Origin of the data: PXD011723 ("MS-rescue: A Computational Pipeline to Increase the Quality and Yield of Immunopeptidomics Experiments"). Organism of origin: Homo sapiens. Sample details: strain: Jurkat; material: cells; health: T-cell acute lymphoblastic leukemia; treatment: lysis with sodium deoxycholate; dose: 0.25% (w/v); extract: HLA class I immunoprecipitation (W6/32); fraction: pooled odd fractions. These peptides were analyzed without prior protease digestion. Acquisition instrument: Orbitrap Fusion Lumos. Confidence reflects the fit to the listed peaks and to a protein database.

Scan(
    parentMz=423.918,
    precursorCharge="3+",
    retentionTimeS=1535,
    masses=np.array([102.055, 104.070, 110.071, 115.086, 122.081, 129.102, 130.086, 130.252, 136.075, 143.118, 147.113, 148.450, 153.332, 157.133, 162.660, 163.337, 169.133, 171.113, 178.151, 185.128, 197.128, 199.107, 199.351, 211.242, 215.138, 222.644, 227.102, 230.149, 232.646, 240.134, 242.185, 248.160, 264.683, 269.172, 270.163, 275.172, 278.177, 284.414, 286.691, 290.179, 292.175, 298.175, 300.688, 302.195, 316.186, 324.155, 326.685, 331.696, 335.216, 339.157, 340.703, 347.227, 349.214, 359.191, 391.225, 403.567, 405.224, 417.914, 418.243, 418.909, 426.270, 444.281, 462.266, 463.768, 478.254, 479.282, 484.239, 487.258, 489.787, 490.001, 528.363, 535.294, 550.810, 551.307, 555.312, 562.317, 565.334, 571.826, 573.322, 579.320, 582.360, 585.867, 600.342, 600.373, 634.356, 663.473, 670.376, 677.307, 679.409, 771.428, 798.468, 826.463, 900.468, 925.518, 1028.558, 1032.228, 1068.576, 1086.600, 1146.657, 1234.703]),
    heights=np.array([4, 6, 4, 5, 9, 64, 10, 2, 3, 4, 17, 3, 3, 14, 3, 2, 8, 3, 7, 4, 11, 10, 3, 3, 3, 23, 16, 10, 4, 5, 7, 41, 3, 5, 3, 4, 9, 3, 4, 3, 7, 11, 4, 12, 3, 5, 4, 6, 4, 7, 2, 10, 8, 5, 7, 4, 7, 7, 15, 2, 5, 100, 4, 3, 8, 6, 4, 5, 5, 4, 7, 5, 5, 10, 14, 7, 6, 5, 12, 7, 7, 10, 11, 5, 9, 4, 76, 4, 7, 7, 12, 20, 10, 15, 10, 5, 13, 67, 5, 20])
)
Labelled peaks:
147.11,y1 +K
248.16,y2 +T
347.23,y3 +V
444.28,y4 +P
222.64,y4(2+)
573.32,y5 +E
670.38,y6 +P
771.43,y7 +T
900.47,y8 +E
1028.56,y9 +K
242.19,b2 +KL
600.37,b5 +KET
300.69,b5(2+)
349.21,b6(2+) +P
826.46,b7 +E
462.27,b8(2+) +P
562.32,b10(2+) +VT
129.10,y1-H2O
130.09,y1-NH3
230.15,y2-H2O
426.27,y4-H2O
555.31,y5-H2O
326.69,y6-H2O(2+)
582.36,b5-H2O
292.18,b5-NH3(2+)
679.41,b6-H2O
340.70,b6-NH3(2+)
405.22,b7-NH3(2+)
798.47,a7
417.91,parent-H2O(3+)
418.24,parent-NH3(3+)
169.13,int. PV-CO
171.11,int. TP-CO
197.13,int. PV
199.11,int. TP
227.10,int. PE
298.18,int. PVT
324.16,int. PEP
359.19,int. KET
102.06,E immonium
Possible identities:
* KLKETPEPVTK: 0.99
Mods: none; Chemical formula: C57H100N14O18; Intensity explained: 60%; Bond coverage: 9 of 10; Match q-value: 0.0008; Protein: Uncharacterized protein C3orf38 (C3orf38, Q5JPI3); Location: 106-116; Precursor neutral mass: 1268.732 Da; Order taken from the database: K1-L2